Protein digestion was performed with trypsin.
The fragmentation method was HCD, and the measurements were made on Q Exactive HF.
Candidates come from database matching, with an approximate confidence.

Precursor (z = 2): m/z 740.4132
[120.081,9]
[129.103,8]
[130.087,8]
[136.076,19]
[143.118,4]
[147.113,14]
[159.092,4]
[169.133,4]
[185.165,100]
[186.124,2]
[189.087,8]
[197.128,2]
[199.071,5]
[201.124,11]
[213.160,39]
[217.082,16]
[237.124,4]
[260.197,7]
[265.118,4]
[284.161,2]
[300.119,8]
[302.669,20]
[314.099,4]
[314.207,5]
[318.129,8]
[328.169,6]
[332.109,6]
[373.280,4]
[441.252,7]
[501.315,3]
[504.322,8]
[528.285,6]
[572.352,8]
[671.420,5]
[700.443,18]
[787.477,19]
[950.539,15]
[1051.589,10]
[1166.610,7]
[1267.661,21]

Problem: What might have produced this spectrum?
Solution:
1) LVTDTYSPVMLIK: high

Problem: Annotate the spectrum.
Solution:
m/z 147.113: y1
m/z 260.197: y2
m/z 373.280: y3
m/z 504.322: y4
m/z 700.443: y6
m/z 787.477: y7
m/z 950.539: y8
m/z 1051.589: y9
m/z 1166.610: y10
m/z 1267.661: y11
m/z 213.160: b2
m/z 314.207: b3
m/z 129.103: y1-H2O
m/z 130.087: y1-NH3
m/z 185.165: a2
m/z 169.133: internal PV-CO
m/z 189.087: internal TD-CO
m/z 197.128: internal PV
m/z 199.071: internal TD-H2O
m/z 201.124: internal VT
m/z 217.082: internal TD
m/z 237.124: internal TY-CO
m/z 265.118: internal TY
m/z 284.161: internal SPV
m/z 300.119: internal TDT-H2O
m/z 318.129: internal TDT
m/z 328.169: internal PVM
m/z 441.252: internal PVML
m/z 136.076: immonium Y

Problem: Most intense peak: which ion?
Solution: What appears at m/z 185.165 is a2, namely the first 2 residues (LV), charge 1+, minus CO.

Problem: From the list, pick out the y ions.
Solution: y1, y2, y3, y4, y6, y7, y8, y9, y10 and y11.

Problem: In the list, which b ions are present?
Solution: b2 and b3.

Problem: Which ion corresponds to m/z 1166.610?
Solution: Peak at m/z 1166.610, assigned y10: the last 10 residues (DTYSPVMLIK), charge 1+.